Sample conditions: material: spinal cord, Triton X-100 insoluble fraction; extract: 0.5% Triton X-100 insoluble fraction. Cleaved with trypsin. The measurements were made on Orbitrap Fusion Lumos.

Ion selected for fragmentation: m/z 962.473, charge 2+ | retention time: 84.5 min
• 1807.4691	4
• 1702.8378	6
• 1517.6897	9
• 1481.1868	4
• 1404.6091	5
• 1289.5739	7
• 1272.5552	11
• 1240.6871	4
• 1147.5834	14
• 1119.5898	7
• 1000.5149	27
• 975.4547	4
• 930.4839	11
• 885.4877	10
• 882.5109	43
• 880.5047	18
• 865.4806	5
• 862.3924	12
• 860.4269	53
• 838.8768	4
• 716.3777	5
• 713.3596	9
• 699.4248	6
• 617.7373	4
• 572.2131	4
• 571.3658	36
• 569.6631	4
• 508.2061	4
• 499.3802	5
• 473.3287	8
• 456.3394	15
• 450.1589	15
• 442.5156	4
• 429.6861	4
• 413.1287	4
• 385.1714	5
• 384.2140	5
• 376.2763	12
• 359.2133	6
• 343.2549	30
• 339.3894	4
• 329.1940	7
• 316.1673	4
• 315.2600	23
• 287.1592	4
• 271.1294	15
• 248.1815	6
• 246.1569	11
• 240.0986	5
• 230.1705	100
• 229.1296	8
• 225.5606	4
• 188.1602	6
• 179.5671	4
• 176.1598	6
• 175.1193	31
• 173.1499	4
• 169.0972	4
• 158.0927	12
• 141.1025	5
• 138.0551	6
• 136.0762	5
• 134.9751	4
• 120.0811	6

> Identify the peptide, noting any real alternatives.
(+229.16)-ILDQGEDFPASEM(+15.99)AR, 0.99

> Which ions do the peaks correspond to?
m/z 175.1193: y1
m/z 246.1569: y2
m/z 343.2549: b1
m/z 456.3394: b2
m/z 571.3658: b3
m/z 699.4248: b4
m/z 885.4877: b6
m/z 1000.5149: b7
m/z 1147.5834: b8
m/z 158.0927: y1-NH3
m/z 229.1296: y2-NH3
m/z 329.1940: y3-CH4SO
m/z 713.3596: y7-CH4SO
m/z 860.4269: y8-CH4SO
m/z 975.4547: y9-CH4SO
m/z 1289.5739: y12-CH4SO
m/z 1404.6091: y13-CH4SO
m/z 1517.6897: y14-CH4SO
m/z 315.2600: a1
m/z 1119.5898: a8
m/z 316.1673: internal FPA
m/z 385.1714: internal PASE
m/z 120.0811: immonium F
m/z 230.1705: tag ion

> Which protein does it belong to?
Endoplasmic reticulum resident protein 29 (Erp29, P57759), residues 211 to 225.

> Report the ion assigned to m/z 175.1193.
Identity of m/z 175.1193: y1 - the last residue (R), charge 1+.

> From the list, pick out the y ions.
y1 and y2.